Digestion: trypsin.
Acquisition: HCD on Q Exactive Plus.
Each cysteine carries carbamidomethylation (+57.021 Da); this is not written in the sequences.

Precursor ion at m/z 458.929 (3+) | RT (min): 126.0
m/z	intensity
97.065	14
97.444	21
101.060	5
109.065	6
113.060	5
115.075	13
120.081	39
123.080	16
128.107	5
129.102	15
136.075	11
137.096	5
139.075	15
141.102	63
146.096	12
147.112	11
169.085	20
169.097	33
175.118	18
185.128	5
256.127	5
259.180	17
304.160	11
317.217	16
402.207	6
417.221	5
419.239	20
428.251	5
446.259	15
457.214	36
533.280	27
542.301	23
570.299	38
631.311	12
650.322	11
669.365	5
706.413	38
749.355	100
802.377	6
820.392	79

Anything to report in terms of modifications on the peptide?
No, none to report.

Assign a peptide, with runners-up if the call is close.
DRGQLVFLEGLK (0.99)

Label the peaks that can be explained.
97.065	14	?
97.444	21	?
101.060	5	?
109.065	6	?
113.060	5	?
115.075	13	?
120.081	39	F immonium
123.080	16	?
128.107	5	?
129.102	15	y1-H2O
136.075	11	?
137.096	5	?
139.075	15	?
141.102	63	?
146.096	12	?
147.112	11	y1
169.085	20	?
169.097	33	?
175.118	18	?
185.128	5	?
256.127	5	?
259.180	17	?
304.160	11	?
317.217	16	y3
402.207	6	?
417.221	5	?
419.239	20	?
428.251	5	y4-H2O
446.259	15	y4
457.214	36	b4
533.280	27	?
542.301	23	a5
570.299	38	b5
631.311	12	?
650.322	11	?
669.365	5	b6
706.413	38	y6
749.355	100	?
802.377	6	?
820.392	79	?